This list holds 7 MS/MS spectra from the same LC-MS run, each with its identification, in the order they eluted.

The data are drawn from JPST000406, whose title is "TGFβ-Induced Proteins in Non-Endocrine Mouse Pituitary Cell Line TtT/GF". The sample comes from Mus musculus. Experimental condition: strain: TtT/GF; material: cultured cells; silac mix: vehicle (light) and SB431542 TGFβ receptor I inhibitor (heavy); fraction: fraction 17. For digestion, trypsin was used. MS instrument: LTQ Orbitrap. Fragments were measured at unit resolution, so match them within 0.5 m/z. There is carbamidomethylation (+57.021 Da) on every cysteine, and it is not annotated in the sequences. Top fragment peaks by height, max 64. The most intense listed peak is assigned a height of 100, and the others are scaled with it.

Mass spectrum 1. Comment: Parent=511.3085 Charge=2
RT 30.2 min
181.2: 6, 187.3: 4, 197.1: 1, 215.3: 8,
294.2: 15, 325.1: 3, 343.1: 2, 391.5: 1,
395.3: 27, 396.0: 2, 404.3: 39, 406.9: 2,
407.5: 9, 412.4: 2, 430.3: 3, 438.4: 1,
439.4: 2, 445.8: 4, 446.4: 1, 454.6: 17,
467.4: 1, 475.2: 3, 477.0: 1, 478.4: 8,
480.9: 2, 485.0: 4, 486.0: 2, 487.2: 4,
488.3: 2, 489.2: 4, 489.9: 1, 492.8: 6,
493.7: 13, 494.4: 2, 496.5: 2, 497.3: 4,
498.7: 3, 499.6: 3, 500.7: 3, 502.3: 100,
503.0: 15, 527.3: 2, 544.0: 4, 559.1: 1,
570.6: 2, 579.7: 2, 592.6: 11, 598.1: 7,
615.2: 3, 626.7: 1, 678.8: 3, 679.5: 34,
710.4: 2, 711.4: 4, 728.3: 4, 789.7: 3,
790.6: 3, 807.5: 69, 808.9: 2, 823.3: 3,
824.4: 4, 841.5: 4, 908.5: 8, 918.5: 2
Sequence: ITQSNAILR(+6) (very strong)
Molecular formula: C37[13C]6H78N14O14
Monoisotopic mass: 1020.6023 Da
Share of listed intensity explained: 75%
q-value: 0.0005
Peak assignments:
181.2 y1
294.2 y2
407.5 y3
478.4 y4
592.6 y5
679.5 y6
807.5 y7
404.3 y7 2+
908.5 y8
454.6 y8 2+
215.3 b2
430.3 b4
615.2 b6
728.3 b7
841.5 b8
395.3 y7-H2O 2+
325.1 b3-H2O
412.4 b4-H2O
711.4 b7-NH3
824.4 b8-NH3
187.3 a2
502.3 parent-H2O 2+

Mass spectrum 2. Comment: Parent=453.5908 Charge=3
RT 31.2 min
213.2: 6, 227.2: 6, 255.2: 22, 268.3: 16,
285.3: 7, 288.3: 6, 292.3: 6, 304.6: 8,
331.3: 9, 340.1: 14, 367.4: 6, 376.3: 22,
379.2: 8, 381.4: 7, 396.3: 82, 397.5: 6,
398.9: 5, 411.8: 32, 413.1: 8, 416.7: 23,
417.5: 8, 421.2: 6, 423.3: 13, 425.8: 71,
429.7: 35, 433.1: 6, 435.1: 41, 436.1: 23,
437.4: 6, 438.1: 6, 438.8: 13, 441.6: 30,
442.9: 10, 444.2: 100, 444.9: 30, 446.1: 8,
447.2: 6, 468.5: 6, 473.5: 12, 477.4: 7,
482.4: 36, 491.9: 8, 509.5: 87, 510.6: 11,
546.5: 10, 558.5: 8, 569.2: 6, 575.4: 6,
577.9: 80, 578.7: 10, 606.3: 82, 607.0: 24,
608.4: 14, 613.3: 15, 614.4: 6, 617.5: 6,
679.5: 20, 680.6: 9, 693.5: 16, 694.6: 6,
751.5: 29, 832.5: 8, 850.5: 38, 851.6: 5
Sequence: FGSR(+6)PEAVIQSR(+6) (very strong)
Molecular formula: C46[13C]12H95N19O18
Monoisotopic mass: 1357.7505 Da
Share of listed intensity explained: 52%
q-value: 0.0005
Species: Mus musculus
Peak assignments:
268.3 y2
396.3 y3
509.5 y4
255.2 y4 2+
608.4 y5
679.5 y6
577.9 y10 2+
606.3 y11 2+
292.3 b3
751.5 b7
376.3 b7 2+
850.5 b8
425.8 b8 2+
482.4 b9 2+
546.5 b10 2+
832.5 b8-H2O
473.5 b9-H2O 2+
510.6 y4 isotope
680.6 y6 isotope
851.6 b8 isotope

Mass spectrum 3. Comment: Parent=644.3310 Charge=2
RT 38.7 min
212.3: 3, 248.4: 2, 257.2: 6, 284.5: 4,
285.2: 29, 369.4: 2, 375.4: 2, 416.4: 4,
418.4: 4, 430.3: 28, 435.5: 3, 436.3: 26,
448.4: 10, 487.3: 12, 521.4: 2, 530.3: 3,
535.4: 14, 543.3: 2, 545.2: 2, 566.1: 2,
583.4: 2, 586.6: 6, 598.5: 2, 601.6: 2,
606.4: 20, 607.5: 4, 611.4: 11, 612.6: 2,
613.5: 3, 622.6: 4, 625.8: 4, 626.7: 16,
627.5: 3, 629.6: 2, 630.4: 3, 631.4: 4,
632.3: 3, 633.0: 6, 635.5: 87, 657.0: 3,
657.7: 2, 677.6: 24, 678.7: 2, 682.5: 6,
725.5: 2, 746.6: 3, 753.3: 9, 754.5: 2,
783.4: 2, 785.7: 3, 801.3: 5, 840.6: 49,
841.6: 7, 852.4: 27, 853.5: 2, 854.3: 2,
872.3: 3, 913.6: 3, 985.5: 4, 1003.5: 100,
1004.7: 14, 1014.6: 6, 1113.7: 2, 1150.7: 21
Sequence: HFYYAAVPSAR(+6) (very strong)
Molecular formula: C55[13C]6H84N16O15
Monoisotopic mass: 1286.6503 Da
Share of listed intensity explained: 77%
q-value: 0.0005
Species: Mus musculus
Peak assignments:
436.3 y4
535.4 y5
606.4 y6
677.6 y7
840.6 y8
1003.5 y9
1150.7 y10
285.2 b2
448.4 b3
611.4 b4
682.5 b5
753.3 b6
852.4 b7
430.3 b3-H2O
257.2 a2
583.4 a4
635.5 parent-H2O 2+
607.5 y6 isotope
612.6 b4 isotope
678.7 y7 isotope
841.6 y8 isotope
853.5 b7 isotope
1004.7 y9 isotope

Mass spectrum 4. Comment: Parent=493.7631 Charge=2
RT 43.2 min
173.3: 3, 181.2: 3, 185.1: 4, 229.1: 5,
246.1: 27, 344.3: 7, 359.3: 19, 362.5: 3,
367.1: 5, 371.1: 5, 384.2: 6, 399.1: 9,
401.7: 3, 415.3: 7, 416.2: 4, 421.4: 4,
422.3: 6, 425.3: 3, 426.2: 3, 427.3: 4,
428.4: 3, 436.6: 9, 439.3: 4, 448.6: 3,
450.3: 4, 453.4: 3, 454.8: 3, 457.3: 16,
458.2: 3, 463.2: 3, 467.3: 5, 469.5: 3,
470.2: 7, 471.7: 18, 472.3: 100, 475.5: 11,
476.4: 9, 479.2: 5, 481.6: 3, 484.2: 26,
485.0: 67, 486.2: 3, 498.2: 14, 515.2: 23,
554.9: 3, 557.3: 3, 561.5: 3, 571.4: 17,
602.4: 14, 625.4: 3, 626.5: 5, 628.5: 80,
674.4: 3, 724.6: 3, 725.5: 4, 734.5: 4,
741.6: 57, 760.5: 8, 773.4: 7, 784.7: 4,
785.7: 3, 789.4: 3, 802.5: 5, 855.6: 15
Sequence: MNLGVGAYR(+6) (very strong)
Molecular formula: C36[13C]6H69N13O12S
Monoisotopic mass: 985.5111 Da
Share of listed intensity explained: 64%
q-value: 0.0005
Species: Mus musculus
Peak assignments:
181.2 y1
344.3 y2
415.3 y3
472.3 y4
571.4 y5
628.5 y6
741.6 y7
855.6 y8
246.1 b2
359.3 b3
515.2 b5
229.1 b2-NH3
399.1 b4-NH3
498.2 b5-NH3
625.4 b7-H2O
626.5 b7-NH3
789.4 b8-NH3
485.0 parent-H2O 2+

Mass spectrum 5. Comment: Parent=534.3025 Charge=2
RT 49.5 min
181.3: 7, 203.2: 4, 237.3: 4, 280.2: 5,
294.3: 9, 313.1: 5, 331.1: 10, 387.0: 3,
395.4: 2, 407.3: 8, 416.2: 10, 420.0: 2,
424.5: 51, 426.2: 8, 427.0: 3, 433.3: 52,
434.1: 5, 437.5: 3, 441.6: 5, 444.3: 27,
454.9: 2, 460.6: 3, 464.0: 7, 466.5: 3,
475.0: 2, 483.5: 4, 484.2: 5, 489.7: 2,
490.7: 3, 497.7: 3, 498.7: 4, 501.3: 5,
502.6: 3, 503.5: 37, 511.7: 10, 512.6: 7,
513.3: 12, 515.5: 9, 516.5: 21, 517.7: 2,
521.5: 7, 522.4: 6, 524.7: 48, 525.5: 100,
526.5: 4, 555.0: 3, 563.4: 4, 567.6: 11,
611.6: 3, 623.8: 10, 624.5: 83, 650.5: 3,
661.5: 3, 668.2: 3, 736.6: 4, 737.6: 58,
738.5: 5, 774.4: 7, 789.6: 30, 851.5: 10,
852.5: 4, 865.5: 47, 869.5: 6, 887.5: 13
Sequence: TTQIGCLLR(+6) (very strong)
Molecular formula: C38[13C]6H80N14O14S
Monoisotopic mass: 1066.5900 Da
Share of listed intensity explained: 55%
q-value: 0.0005
Species: Mus musculus
Peak assignments:
181.3 y1
294.3 y2
407.3 y3
567.6 y4
624.5 y5
737.6 y6
865.5 y7
433.3 y7 2+
203.2 b2
331.1 b3
444.3 b4
501.3 b5
661.5 b6
774.4 b7
887.5 b8
426.2 b4-H2O
869.5 b8-H2O
525.5 parent-H2O 2+
427.0 b4-H2O isotope
738.5 y6 isotope

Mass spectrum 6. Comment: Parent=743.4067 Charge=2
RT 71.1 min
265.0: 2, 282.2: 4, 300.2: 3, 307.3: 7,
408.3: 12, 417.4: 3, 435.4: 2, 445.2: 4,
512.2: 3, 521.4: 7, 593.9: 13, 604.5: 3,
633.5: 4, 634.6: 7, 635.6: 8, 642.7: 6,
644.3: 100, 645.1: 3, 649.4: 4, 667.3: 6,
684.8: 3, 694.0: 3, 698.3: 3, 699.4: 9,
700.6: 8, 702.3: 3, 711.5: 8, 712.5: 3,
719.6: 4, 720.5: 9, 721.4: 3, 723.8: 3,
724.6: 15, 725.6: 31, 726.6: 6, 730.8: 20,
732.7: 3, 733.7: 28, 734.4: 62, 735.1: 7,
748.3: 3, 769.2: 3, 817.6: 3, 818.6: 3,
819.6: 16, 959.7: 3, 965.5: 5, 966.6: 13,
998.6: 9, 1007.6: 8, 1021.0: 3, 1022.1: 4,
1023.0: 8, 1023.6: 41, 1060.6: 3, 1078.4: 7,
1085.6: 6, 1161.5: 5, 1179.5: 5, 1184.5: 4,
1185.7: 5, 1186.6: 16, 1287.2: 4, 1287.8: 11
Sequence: VVTYGM(ox)ANLLTGPK(+6) (very strong)
Molecular formula: C60[13C]6H110N16O20S
Monoisotopic mass: 1484.8004 Da
Share of listed intensity explained: 57%
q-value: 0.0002
Species: Mus musculus
Peak assignments:
307.3 y3
408.3 y4
521.4 y5
634.6 y6
819.6 y8
966.6 y9
1023.6 y10
1186.6 y11
593.9 y11 2+
1287.8 y12
644.3 y12 2+
694.0 y13 2+
300.2 b3
965.5 b9
1179.5 b11
282.2 b3-H2O
445.2 b4-H2O
649.4 b6-H2O
720.5 b7-H2O
1060.6 b10-H2O
435.4 a4
734.4 parent-H2O 2+
721.4 b7-H2O isotope

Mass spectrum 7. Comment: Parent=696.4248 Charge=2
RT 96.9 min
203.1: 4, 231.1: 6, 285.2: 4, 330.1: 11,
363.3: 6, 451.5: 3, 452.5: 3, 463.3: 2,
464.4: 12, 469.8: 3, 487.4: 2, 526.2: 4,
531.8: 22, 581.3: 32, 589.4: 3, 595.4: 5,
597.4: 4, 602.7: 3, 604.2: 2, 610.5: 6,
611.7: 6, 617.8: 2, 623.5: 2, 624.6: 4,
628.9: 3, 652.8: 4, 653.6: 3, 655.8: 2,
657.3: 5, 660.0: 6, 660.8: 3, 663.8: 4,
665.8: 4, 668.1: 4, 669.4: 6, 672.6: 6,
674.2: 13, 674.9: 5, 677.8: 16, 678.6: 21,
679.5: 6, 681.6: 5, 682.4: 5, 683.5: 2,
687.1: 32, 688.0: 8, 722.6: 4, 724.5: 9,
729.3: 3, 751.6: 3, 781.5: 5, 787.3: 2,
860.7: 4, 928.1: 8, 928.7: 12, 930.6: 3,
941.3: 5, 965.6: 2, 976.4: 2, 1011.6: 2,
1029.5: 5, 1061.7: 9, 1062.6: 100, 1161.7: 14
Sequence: MVVPVAALFTPLK(+6) (very strong)
Molecular formula: C61[13C]6H112N14O15S
Monoisotopic mass: 1390.8354 Da
Share of listed intensity explained: 54%
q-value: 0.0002
Species: Mus musculus
Peak assignments:
363.3 y3
464.4 y4
724.5 y6
965.6 y9
1062.6 y10
531.8 y10 2+
1161.7 y11
581.3 y11 2+
231.1 b2
330.1 b3
597.4 b6
781.5 b8
928.7 b9
1011.6 b10-H2O
203.1 a2
687.1 parent-H2O 2+